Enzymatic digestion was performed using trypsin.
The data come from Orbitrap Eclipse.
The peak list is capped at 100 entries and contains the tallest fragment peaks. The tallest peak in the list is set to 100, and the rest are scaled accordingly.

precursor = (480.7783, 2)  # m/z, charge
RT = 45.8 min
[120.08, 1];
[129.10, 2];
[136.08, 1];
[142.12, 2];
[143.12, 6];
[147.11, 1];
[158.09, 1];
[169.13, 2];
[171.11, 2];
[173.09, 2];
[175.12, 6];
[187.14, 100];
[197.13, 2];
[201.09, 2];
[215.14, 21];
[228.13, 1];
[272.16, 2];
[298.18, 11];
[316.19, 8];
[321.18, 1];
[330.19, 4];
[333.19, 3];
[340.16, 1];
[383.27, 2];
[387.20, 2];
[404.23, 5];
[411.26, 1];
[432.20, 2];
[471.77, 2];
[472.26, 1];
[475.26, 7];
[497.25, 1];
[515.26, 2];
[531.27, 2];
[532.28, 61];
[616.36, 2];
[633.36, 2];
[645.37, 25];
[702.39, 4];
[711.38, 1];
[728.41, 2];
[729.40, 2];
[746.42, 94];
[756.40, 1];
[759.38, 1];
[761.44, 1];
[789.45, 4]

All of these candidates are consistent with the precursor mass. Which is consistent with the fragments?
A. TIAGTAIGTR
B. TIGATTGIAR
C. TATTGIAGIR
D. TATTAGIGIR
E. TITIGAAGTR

The peptide is TITIGAAGTR (E). In terms of matched b and y ions, the counts are 4 for A, 4 for B, 3 for C, 2 for D and 9 for E.

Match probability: 0.99
Peak assignments: 158.09 (y1-17); 175.12 (y1); 187.14 (a2); 197.13 (b2-18); 215.14 (b2); 272.16 (internal-TIG); 298.18 (b3-18); 316.19 (b3); 333.19 (y3); 387.20 (y4-17); 404.23 (y4); 411.26 (b4-18); 471.77 (parent-18(2+)); 472.26 (parent-17(2+)); 475.26 (y5); 515.26 (y6-17); 532.28 (y6); 645.37 (y7); 728.41 (y8-18); 729.40 (y8-17); 746.42 (y8)
Probable co-eluting peptide: AVGVQALSSK (2+, m/z 480.28): 147.11 (y1); 171.11 (b2); 228.13 (b3); 321.18 (y3); 633.36 (y6); 789.45 (y8)